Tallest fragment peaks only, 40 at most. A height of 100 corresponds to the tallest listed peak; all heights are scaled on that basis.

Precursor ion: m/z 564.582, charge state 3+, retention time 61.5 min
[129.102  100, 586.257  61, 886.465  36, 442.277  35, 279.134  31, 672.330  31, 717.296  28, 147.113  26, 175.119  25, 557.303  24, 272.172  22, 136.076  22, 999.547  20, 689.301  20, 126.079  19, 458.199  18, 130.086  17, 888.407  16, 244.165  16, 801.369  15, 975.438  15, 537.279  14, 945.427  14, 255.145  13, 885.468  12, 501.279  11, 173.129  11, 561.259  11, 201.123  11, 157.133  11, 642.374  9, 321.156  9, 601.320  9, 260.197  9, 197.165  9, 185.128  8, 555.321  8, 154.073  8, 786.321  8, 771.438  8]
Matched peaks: 175.12 = y1 +R | 272.17 = y2 +P | 442.28 = y4 +GL | 557.30 = y5 +D | 672.33 = y6 +D | 801.37 = y7 +E | 888.41 = y8 +S | 975.44 = y9 +S | 458.20 = b4 | 586.26 = b6 +AG | 717.30 = b7 +M | 255.15 = y2-NH3 | 786.32 = b8-H2O | 689.30 = a7
Proposed sequence: RGEDAGMSSEDDGLPR (firm, 99%)
Intensity explained: 42% | Cleavages seen: 10 of 15 | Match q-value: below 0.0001 | Precursor neutral mass: 1690.724 Da

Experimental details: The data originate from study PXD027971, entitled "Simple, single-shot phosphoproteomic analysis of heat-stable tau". Species in the dataset: Macaca mulatta and Rattus norvegicus. Sample conditions: material: dorsolateral prefrontal cortex; time: 25.3 years of age; age group: aged; extract: heat-stable fraction, total lysate (unenriched). Proteins were digested with trypsin. Spectrometer: Q Exactive.